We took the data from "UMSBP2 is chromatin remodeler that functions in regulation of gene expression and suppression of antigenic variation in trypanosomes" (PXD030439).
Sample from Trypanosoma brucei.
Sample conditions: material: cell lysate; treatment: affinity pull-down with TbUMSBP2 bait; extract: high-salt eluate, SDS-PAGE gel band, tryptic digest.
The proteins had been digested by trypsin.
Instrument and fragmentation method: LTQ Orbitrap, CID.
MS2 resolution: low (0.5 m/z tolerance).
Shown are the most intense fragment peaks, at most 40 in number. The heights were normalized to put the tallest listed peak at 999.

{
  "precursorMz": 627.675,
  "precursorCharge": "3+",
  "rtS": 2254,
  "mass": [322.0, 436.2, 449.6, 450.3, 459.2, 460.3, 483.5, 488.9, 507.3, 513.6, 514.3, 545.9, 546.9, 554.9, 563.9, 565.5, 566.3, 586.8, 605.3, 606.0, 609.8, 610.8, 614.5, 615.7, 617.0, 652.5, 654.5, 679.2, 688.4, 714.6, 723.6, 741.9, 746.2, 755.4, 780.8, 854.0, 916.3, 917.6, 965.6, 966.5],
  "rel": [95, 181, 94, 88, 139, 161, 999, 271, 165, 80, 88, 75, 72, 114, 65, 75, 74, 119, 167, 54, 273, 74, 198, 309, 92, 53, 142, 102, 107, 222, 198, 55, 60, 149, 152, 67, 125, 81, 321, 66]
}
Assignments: y8 2+ (483.5), y8 (965.6), b14-H2O 2+ (714.6), b12 2+ (614.5), b14 2+ (723.6), y3 (436.2), b12-H2O 2+ (605.3), y4 (507.3), b15 2+ (780.8), y6 (755.4), b11-H2O 2+ (554.9), b16 2+ (854.0), y8 M+1 (966.5), b11 2+ (563.9), y12-H2O 2+ (652.5)
What it could be: {"HIVPLPDGSPITFANFR": "almost certain"}
Chemical formula: C88H133N23O23; Calculated monoisotopic mass: 1879.9945 Da; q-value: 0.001; From protein: DM10 domain-containing protein (Tb11.47.0006, Q387A9); Species: Trypanosoma brucei; Precursor neutral mass: 1880.003 Da; Residues the ladder does not order: H1-S9, P10-I11